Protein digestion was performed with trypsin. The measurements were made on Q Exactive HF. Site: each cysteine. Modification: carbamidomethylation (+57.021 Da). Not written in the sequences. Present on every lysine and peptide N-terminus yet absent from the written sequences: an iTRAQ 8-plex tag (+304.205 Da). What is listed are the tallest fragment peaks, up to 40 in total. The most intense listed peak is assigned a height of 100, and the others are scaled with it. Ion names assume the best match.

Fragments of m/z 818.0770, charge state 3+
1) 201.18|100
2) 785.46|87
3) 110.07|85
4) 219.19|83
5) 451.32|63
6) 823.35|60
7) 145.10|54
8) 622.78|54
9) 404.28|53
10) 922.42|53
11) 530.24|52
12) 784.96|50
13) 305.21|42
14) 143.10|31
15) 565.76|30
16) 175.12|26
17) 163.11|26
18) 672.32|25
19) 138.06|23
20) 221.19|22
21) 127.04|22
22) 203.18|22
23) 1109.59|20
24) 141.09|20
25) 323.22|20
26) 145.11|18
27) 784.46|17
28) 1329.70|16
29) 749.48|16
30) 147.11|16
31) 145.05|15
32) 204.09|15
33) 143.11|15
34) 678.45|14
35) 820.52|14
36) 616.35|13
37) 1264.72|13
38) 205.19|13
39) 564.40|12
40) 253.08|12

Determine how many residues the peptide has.
Its length is 17 residues.

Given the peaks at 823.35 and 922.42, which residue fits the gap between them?
Observed difference: 99.07. Matching residue: valine (V). Residue mass: 99.07.

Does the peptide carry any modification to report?
None.

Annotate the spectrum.
451.32 = y1 +K | 564.40 = y2 +L | 678.45 = y3 +N | 749.48 = y4 +A | 820.52 = y5 +A | 1109.59 = y7 +CE | 823.35 = b5 | 922.42 = b6 +V | 530.24 = b7 2+ +H | 565.76 = b8 2+ +A | 622.78 = b9 2+ +N | 672.32 = b10 2+ +V | 110.07 = immonium H

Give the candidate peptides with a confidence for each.
GCADDVHANVCEAANLK
Certainty: almost certain, 99%
Runners-up: -

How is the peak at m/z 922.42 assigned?
m/z 922.42, ion b6, the first 6 residues (GCADDV), charge 1+.

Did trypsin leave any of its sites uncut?
None present.